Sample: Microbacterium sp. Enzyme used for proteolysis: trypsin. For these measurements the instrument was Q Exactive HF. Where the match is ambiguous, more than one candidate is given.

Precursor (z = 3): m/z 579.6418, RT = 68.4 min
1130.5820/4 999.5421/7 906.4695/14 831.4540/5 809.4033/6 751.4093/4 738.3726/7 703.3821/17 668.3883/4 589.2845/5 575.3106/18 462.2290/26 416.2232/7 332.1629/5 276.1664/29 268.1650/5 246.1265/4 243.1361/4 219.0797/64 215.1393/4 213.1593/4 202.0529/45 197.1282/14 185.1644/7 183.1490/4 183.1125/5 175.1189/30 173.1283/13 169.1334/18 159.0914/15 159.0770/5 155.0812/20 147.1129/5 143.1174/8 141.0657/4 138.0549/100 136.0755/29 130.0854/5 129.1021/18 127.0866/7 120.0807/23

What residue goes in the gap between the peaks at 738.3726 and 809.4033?
The gap comes to 71.0307. The residue that fits is alanine (A), residue mass 71.0371.

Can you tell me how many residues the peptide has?
15 residues long.

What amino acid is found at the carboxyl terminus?
R = arginine.

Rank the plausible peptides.
1. AM[Oxidation]LPFRVPAYIGETR | high

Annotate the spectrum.
219.0797 = b2+ | 175.1189 = y1+ | 276.1664 = y2+ | 136.0755 = imm Y | 462.2290 = y4+ | 120.0807 = imm F | 155.0812 = b2-CH4SO+ | 575.3106 = y5+ | 169.1334 = internal-VP-CO | 703.3821 = y12++ | 906.4695 = y8+ | 197.1282 = internal-VP | 738.3726 = y6+ | 999.5421 = b9+ | 809.4033 = y7+ | 831.4540 = b7+ | 332.1629 = b3+ | 268.1650 = b3-CH4SO+ | 751.4093 = y13-NH3++ | 668.3883 = b6-CH4SO+

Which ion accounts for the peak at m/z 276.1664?
You are looking at y2+ at m/z 276.1664, which corresponds to the last 2 residues (TR), charge 1+.

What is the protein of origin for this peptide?
Aminoglycoside phosphotransferase domain-containing protein (MLI01_17330, A0A4Y4B521, Microbacterium maritypicum), residues 102 to 116; number of other genes with the same peptide: 3.

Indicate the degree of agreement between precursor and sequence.
-2.5 ppm, based on a calculated m/z of 579.6433.

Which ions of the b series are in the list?
b2, b3, b7 and b9.